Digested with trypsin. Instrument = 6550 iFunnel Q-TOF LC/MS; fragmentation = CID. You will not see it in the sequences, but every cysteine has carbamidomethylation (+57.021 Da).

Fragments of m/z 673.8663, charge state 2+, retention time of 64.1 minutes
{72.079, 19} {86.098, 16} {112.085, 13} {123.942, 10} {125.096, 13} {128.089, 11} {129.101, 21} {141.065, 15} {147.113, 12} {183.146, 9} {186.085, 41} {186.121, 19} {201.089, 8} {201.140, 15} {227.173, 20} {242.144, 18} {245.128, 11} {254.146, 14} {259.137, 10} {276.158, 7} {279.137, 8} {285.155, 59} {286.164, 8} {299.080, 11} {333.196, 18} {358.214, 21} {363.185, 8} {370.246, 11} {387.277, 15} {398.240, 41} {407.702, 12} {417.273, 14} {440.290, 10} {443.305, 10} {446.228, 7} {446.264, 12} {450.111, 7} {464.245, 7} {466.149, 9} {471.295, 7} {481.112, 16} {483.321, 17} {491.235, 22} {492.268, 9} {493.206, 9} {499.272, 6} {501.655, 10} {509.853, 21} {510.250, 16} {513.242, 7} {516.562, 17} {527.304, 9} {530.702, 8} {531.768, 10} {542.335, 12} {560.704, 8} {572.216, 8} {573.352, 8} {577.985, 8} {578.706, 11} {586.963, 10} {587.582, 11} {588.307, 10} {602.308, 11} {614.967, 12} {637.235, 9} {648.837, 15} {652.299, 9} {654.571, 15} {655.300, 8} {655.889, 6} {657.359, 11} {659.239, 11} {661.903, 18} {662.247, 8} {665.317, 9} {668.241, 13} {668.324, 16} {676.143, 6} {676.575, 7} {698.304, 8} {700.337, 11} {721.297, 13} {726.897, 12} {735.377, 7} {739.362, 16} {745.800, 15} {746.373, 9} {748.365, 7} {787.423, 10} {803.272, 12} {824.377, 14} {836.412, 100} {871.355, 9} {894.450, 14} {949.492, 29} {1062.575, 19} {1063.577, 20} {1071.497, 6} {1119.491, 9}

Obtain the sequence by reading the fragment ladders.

The precursor, m/z 673.8663 with charge state 2+, has neutral mass 1345.718 Da.

y ladder from the C-terminus, baseline water + proton = 19.018:
y1 147.113: +128.095 = K
y2 276.158: +129.045 = E
y3 363.185: +87.027 = S
y4 510.250: +147.065 = F
y6 668.324: +158.074 = a gap (could be A + S, or G + T, in either order)
y7 739.362: +71.038 = A
y8 836.412: +97.050 = P
y9 949.492: +113.080 = L/I
y10 1062.575: +113.083 = L/I
From the last y ion up to MH+: 284.15 = a gap (could be Q + R, in either order)

b series, N-terminal end first, starting from the mass of a proton (1.007):
b2 186.085: +185.078 = a gap (could be A + N, or G + Q, in either order)
b3 285.155: +99.070 = V
b4 398.240: +113.085 = L/I

Result: [185.078]VLLPA[158.074]FSEK, incomplete where a mass is shown. L is written for L/I.

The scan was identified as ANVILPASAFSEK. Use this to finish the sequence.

- AN: calculated 185.080, observed 185.078
- SA: calculated 158.069, observed 158.074
The whole peptide comes to 1345.724 Da, against 1345.718 measured.

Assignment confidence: firm, 99%
Peak annotations: imm V = 72.079, imm L/I = 86.098, y1-H2O = 129.101, y1 = 147.113, b2 = 186.085, y2 = 276.158, b3 = 285.155, y3 = 363.185, a4 = 370.246, b4 = 398.240, y4 = 510.250, y6 = 668.324, y7 = 739.362, y8 = 836.412, y9 = 949.492, y10 = 1062.575, y10 iso1 = 1063.577